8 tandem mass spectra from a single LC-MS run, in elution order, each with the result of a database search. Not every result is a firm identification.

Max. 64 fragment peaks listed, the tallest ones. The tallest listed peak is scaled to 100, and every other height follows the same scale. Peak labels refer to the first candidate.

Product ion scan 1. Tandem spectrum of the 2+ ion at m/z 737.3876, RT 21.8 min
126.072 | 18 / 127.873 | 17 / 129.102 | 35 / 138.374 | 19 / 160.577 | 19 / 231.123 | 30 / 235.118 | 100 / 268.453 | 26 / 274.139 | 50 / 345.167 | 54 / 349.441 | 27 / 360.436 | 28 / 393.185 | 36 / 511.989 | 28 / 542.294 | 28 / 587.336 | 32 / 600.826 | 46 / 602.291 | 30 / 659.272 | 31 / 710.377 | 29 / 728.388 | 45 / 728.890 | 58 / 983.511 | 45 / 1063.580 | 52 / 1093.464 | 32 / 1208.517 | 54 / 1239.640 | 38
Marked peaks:
ion	m/z
y3	274.14
y10	983.51
y12	1239.64
b2	235.12
b10	1063.58
b11(2+)	600.83
y4-H2O	393.19
b3-H2O	345.17
parent-H2O(2+)	728.39
parent-NH3(2+)	728.89
Ranking: {"HPQKPAPHAVHPTG": "favoured, 65%"}

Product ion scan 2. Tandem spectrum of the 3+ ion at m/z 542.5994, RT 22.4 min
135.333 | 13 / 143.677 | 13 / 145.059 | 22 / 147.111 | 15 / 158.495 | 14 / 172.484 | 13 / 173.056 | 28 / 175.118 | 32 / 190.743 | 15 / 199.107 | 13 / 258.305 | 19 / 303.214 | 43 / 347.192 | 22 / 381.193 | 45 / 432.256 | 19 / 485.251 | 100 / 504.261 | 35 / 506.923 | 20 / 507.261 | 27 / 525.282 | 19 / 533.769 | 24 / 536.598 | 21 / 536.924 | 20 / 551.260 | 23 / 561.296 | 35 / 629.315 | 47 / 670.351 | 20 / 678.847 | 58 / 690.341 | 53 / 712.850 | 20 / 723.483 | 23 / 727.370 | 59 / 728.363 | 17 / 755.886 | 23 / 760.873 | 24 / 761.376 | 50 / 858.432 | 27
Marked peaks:
ion	m/z
y1	175.12
y2	303.21
y3	432.26
y4	561.30
y5	690.34
y6	761.38
y6(2+)	381.19
y9(2+)	551.26
y10(2+)	629.32
y11(2+)	678.85
y12(2+)	727.37
y12(3+)	485.25
y13(2+)	755.89
y13(3+)	504.26
b2	173.06
b5	525.28
b5-H2O	507.26
a2	145.06
parent-H2O(3+)	536.60
parent-NH3(3+)	536.92
Ranking: {"DGPVRPQN[Deamidated]AEEEKR": "probable, 95%"}
Stretches of unproven order: P6-N8

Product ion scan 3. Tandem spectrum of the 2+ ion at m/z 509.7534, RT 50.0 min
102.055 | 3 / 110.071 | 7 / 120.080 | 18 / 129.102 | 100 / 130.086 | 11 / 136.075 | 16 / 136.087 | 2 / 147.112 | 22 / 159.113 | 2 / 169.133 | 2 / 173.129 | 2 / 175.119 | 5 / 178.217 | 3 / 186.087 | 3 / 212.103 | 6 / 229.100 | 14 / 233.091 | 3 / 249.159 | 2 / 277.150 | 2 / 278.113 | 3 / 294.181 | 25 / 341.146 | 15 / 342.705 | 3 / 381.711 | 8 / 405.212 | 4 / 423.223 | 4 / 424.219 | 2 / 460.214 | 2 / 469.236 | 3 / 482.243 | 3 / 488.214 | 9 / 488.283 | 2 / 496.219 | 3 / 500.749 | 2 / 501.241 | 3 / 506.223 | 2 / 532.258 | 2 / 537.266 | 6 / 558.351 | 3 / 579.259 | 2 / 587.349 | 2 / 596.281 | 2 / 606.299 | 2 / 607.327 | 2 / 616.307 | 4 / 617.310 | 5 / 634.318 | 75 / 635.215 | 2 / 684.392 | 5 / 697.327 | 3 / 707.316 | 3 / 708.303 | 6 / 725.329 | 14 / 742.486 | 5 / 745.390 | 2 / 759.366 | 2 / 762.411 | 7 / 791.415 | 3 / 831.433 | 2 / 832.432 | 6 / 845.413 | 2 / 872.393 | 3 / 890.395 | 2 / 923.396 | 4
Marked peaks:
ion	m/z
y1	147.11
y2	294.18
y3	423.22
y4	537.27
y5	634.32
y6	762.41
y6(2+)	381.71
b4	482.24
b5	596.28
b6	725.33
b7	872.39
y1-H2O	129.10
y1-NH3	130.09
y2-NH3	277.15
y3-H2O	405.21
y5-H2O	616.31
y6-NH3	745.39
b5-NH3	579.26
b6-H2O	707.32
b6-NH3	708.30
a2	229.10
parent-H2O(2+)	500.75
parent-NH3(2+)	501.24
int. PN	212.10
int. PNE	341.15
int. KPNE	469.24
int. PNEF	488.21
Imm-E	102.06
Imm-F	120.08
Ranking: {"C[Pyro-carbamidomethyl]IKPNEFK": "favoured, 75%"}

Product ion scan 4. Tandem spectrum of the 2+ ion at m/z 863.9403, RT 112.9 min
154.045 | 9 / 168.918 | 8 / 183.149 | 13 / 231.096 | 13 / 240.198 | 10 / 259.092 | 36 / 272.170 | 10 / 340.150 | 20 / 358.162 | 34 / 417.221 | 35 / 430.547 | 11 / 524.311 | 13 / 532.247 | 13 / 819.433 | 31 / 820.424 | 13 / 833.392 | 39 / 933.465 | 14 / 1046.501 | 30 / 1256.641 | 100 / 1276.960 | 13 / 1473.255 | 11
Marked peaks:
ion	m/z
y4	417.22
y5	532.25
y8	833.39
y10	1046.50
y12	1256.64
b2	259.09
b3	358.16
b3-H2O	340.15
a2	231.10
Ranking: {"EEVLPINVGMLN[Deamidated]GGQR": "probable, 90%"}
Stretches of unproven order: P5-I6, N7-V8, G9-L11, G13-R16

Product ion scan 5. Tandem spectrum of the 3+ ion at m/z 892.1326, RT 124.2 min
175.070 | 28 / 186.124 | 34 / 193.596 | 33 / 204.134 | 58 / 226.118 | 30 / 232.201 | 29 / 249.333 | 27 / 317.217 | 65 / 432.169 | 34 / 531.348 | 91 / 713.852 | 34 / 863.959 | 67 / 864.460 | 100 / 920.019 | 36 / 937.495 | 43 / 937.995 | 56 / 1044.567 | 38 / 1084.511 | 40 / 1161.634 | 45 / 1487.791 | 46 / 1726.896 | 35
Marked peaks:
ion	m/z
y2	204.13
y3	317.22
y5	531.35
y16(2+)	864.46
y17(2+)	938.00
b5	432.17
b10	1044.57
y2-H2O	186.12
a2	175.07
Ranking: {"DSTGARVIFPAAEDKDQ[Deamidated]DLITIIGK": "uncertain, 60%", "DSTGARVIFPAAEDKDQDLITIIGK via the M+1 peak": "outside chance, 25%"}
The extra dalton could be deamidation or an isotope peak.

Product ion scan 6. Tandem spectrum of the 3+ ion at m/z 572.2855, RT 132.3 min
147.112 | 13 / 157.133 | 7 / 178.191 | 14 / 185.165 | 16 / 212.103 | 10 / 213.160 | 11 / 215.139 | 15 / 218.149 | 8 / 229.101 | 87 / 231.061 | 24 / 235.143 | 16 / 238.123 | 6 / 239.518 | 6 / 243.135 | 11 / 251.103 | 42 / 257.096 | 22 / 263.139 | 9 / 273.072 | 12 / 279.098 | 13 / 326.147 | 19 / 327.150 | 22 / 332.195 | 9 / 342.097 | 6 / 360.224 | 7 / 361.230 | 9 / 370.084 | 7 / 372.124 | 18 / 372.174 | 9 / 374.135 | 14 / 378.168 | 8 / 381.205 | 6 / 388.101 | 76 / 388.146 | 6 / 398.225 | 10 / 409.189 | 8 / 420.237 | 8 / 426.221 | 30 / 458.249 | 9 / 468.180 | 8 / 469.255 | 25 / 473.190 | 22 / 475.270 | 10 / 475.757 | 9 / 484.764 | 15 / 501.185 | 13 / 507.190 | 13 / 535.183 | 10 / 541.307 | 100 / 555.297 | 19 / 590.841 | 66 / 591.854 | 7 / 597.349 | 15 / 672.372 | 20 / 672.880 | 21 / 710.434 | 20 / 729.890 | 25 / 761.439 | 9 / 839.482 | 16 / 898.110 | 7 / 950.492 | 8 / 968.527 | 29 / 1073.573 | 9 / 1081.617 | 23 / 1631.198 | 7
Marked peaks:
ion	m/z
y1	147.11
y2	218.15
y3	332.20
y4	469.26
y5	597.35
y6	710.43
y7	839.48
y7(2+)	420.24
y8	968.53
y8(2+)	484.76
y9	1081.62
y9(2+)	541.31
y10(2+)	590.84
y11(2+)	672.37
y12(2+)	729.89
b2	257.10
b3	372.12
b4	535.18
y8-H2O(2+)	475.76
a2	229.10
a4	507.19
int. VL-CO	185.17
int. VL	213.16
int. LE-CO	215.14
int. YV-CO	235.14
int. LE	243.14
int. DY-CO	251.10
int. YV	263.14
int. DY	279.10
int. DYV	378.17
Ranking: {"C[Pyro-carbamidomethyl]LDYVLEELKHNAK": "favoured, 75%"}

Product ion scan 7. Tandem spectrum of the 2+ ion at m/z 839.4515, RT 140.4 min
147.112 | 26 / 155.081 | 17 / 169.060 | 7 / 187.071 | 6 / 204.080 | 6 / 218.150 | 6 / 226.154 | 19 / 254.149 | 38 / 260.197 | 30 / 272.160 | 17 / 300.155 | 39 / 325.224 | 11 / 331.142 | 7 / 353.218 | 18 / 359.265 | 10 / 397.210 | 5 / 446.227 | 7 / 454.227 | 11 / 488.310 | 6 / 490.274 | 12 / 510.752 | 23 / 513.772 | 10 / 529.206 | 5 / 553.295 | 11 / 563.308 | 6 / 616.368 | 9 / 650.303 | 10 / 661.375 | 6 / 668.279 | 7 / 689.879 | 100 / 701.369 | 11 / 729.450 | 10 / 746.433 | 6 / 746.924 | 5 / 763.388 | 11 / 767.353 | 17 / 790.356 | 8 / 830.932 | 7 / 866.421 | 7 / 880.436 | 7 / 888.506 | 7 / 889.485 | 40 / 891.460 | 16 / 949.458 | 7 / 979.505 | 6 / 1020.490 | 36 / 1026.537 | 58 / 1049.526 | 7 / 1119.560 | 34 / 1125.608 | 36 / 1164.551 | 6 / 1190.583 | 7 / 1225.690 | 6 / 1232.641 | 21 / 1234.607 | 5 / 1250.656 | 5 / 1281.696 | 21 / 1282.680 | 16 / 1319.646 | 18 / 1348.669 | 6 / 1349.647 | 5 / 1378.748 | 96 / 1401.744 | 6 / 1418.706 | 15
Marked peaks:
ion	m/z
y1	147.11
y2	260.20
y3	359.27
y4	488.31
y5	616.37
y6	729.45
y7	889.49
y8	1026.54
y8(2+)	513.77
y9	1125.61
y9(2+)	563.31
y11	1281.70
y12	1378.75
y12(2+)	689.88
b2	187.07
b3	300.16
b4	397.21
b5	454.23
b6	553.30
b9	949.46
b11	1190.58
b12	1319.65
b13	1418.71
b2-H2O	169.06
a3	272.16
parent-NH3(2+)	830.93
int. PG	155.08
int. PGV	254.15
int. PGVV	353.22
int. PGVVH	490.27
int. PGVVHC[Carbamidomethyl]	650.30
Ranking: {"S[Formyl]ALPGVVHC[Carbamidomethyl]LQEVLK": "uncertain, 45%", "[Formyl]-SALPGVVHC[Carbamidomethyl]LQEVLK": "uncertain, 45%"}
The fragments leave the site open.

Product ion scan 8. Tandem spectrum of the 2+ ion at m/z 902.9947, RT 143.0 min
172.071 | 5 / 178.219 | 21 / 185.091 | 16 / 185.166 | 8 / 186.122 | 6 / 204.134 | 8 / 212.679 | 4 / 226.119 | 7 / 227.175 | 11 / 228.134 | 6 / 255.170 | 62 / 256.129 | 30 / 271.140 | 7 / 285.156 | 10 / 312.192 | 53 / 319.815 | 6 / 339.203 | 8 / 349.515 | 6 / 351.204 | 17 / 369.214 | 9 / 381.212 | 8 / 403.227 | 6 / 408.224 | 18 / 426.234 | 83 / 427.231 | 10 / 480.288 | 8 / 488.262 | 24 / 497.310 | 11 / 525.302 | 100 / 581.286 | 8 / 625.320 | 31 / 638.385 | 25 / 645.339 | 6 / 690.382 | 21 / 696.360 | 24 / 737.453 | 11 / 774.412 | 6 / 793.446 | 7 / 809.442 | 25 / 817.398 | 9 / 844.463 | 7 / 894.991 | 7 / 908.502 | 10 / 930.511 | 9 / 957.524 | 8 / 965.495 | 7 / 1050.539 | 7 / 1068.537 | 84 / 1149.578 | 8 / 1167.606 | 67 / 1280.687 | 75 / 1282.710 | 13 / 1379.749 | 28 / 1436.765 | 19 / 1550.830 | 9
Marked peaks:
ion	m/z
y2	204.13
y3	351.20
y4	488.26
y5	625.32
y6	696.36
y7	809.44
y8	908.50
y9	1068.54
y10	1167.61
y11	1280.69
y12	1379.75
y12(2+)	690.38
y14	1550.83
b2	255.17
b3	312.19
b4	426.23
b5	525.30
b6	638.39
b7	737.45
y2-H2O	186.12
b4-H2O	408.22
a2	227.18
a5	497.31
int. GN	172.07
int. GNV	271.14
int. LGN	285.16
Ranking: {"[Formyl]-LLGNVLVC[Carbamidomethyl]VLAHHFGK": "probable, 90%"}
Stretches of unproven order: L1-L2, G15-K16

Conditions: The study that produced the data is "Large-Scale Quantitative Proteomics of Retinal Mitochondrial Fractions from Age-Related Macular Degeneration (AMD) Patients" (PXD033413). Sample species: Homo sapiens. The sample: material: retinal pigment epithelium, organelle-enriched fraction; clinical group: early AMD (Minnesota Grading System stage 2). The digest was prepared with trypsin. Measured on Orbitrap Fusion Lumos.